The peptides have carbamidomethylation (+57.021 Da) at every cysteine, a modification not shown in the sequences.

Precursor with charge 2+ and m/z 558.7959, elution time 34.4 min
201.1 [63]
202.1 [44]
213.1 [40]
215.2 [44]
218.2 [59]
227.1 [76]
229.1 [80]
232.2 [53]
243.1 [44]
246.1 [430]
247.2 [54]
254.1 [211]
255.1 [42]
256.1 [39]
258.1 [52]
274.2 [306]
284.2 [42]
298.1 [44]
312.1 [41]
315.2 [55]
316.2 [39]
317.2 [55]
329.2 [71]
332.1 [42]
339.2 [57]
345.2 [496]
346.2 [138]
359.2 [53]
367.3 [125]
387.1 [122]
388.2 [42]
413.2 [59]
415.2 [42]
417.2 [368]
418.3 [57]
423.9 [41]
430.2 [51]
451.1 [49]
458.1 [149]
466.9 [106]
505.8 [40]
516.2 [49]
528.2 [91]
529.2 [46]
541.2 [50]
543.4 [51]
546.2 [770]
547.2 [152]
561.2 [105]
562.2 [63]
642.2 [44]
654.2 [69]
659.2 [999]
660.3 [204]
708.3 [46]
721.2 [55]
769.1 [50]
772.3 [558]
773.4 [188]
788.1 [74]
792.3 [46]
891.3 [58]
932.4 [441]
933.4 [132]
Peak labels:
417.2	y_4
546.2	y_5
659.2	y_6
772.3	y_7
387.1	y_7^2
932.4	y_8
466.9	y_8^2
345.2	b_3
458.1	b_4
528.2	y_5-H2O
642.2	y_6-NH3
317.2	a_3
430.2	a_4
418.3	y_4 13C
547.2	y_5 13C
660.3	y_6 13C
773.4	y_7 13C
933.4	y_8 13C
Ranking:
1) ALCLIEANGR (99%)
PTMs: only the fixed ones | Chemical formula: C46H81N15O15S | Theoretical neutral mass: 1115.5757 Da | Precursor error: +1.4 ppm | Matched intensity: 60% | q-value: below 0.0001 | Protein: Spore coat protein O (cotO, O31622) | Precursor neutral mass: 1115.577 Da | Residues whose order the peaks leave open: A1-L2, A7-R10

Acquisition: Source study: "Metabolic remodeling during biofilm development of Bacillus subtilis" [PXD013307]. Sample species: Bacillus subtilis subsp. subtilis NCIB 3610 = ATCC 6051 = DSM 10. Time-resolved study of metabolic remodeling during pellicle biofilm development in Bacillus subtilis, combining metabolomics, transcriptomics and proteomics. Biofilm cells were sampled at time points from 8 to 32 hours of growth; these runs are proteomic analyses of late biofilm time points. Sample details: strain: NCIB 3610; material: pellicle biofilm cells; time: 28 h. Peptides were produced with trypsin as the protease. Acquired with HCD fragmentation. The fragment scans are low resolution (about ±0.5 m/z).